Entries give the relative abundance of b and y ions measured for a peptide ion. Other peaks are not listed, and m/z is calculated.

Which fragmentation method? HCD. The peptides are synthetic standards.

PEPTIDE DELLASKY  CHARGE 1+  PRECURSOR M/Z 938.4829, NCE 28
245.077 : 3293 b2; 310.176 : 2842 y2
358.161 : 9999 b3; 397.208 : 4170 y3
468.245 : 4206 y4; 471.245 : 5493 b4
542.282 : 3662 b5; 581.329 : 1897 y5
629.314 : 1799 b6; 694.413 : 1297 y6
757.409 : 486 b7; 823.456 : 593 y7

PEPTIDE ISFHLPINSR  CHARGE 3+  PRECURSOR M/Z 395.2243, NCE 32
175.119 : 800 y1; 201.123 : 145 b2
262.151 : 371 y2; 293.669 : 467 y5²⁺
350.211 : 86 y6²⁺; 376.194 : 1492 y3
418.741 : 547 y7²⁺; 485.251 : 797 b4
489.278 : 859 y4; 535.791 : 166 y9²⁺
586.331 : 9999 y5; 598.335 : 179 b5
695.388 : 103 b6; 699.415 : 3054 y6
836.474 : 749 y7

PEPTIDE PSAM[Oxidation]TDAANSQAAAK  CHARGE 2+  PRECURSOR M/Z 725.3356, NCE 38
147.113 : 5781 y1; 185.092 : 7548 b2
218.150 : 6869 y2; 256.129 : 9999 b3
289.187 : 6279 y3; 360.224 : 6772 y4
403.165 : 5195 b4; 488.283 : 1918 y5
504.212 : 770 b5; 575.315 : 4472 y6
619.239 : 2788 b6; 689.358 : 5000 y7
760.395 : 6005 y8; 831.432 : 6948 y9
875.356 : 1866 b9; 946.459 : 6679 y10
962.388 : 667 b10; 1047.506 : 7992 y11
1194.542 : 1200 y12; 1265.579 : 799 y13
1352.611 : 1191 y14

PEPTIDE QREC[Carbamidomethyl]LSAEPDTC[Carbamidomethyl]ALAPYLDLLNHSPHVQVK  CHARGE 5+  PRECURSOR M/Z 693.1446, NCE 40
147.113 : 7743 y1; 246.181 : 4089 y2
285.167 : 2036 b2; 287.624 : 2033 b4²⁺
311.175 : 1039 y8³⁺; 344.166 : 810 b5²⁺
387.682 : 2023 b6²⁺; 414.210 : 3386 b3
466.259 : 903 y8²⁺; 473.308 : 5576 y4
523.281 : 2066 y9²⁺; 574.240 : 5776 b4
579.823 : 1028 y10²⁺; 587.321 : 884 y15³⁺
610.367 : 2202 y5; 687.324 : 4741 b5
693.878 : 5454 y12²⁺; 707.420 : 9501 y6
750.420 : 2795 y13²⁺; 774.356 : 4206 b6
794.452 : 5288 y7; 831.952 : 991 y14²⁺
845.393 : 6547 b7; 880.478 : 3930 y15²⁺
931.511 : 3298 y8; 974.436 : 9999 b8
1045.554 : 3366 y9; 1158.638 : 2142 y10
1386.749 : 1586 y12

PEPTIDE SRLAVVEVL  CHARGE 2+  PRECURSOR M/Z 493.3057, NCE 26
132.102 : 1573 y1; 231.170 : 1571 y2
244.140 : 44 b2; 264.169 : 25 b5²⁺
313.703 : 342 b6²⁺; 357.224 : 25 b3
360.213 : 122 y3; 378.224 : 1268 b7²⁺
427.758 : 204 b8²⁺; 428.262 : 241 b4
459.281 : 42 y4; 527.330 : 1174 b5
626.398 : 1983 b6; 755.441 : 9999 b7
854.509 : 2807 b8

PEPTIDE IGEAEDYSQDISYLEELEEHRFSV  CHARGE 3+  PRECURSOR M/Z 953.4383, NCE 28
171.113 : 8119 b2; 300.155 : 7778 b3
323.177 : 729 y5²⁺; 371.193 : 3947 b4
500.235 : 1719 b5; 508.288 : 4301 y4
508.762 : 664 y8²⁺; 573.283 : 449 y9²⁺
615.262 : 1178 b6; 645.347 : 6054 y5
774.389 : 4191 y6; 775.878 : 1355 y12²⁺
778.325 : 662 b7; 819.394 : 3662 y13²⁺
875.936 : 2839 y14²⁺; 903.432 : 4653 y7
933.449 : 3591 y15²⁺; 993.416 : 518 b9
997.479 : 2510 y16²⁺; 1016.516 : 3554 y8
1040.995 : 9999 y17²⁺; 1108.443 : 933 b10
1122.526 : 5825 y18²⁺; 1145.559 : 3845 y9
1180.040 : 6454 y19²⁺; 1221.527 : 682 b11
1244.561 : 3921 y20²⁺; 1274.601 : 4909 y10
1280.080 : 3125 y21²⁺; 1373.112 : 2856 y23²⁺
1387.685 : 3303 y11; 1550.749 : 1720 y12
1637.781 : 3698 y13

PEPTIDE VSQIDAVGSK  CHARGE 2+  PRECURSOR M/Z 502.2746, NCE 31
147.113 : 3464 y1; 187.108 : 3630 b2
234.145 : 860 y2; 291.166 : 3945 y3
315.166 : 1136 b3; 390.235 : 1615 y4
409.224 : 1328 y8²⁺; 428.250 : 334 b4
452.740 : 1402 y9²⁺; 461.272 : 1969 y5
576.299 : 7875 y6; 614.314 : 550 b6
689.383 : 9999 y7; 713.383 : 606 b7
817.441 : 5624 y8; 904.473 : 7758 y9

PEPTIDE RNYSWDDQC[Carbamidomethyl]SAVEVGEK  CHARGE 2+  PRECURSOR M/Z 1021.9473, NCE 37
147.113 : 5776 y1; 271.151 : 1474 b2
276.155 : 2394 y2; 333.177 : 8568 y3
432.245 : 5849 y4; 434.215 : 1588 b3
521.247 : 2070 b4; 533.223 : 1867 b8²⁺
561.288 : 2946 y5; 613.238 : 1981 b9²⁺
707.326 : 4194 b5; 822.353 : 7118 b6
937.380 : 9999 b7; 1065.438 : 3569 b8
1383.538 : 3957 b11; 1611.649 : 3806 b13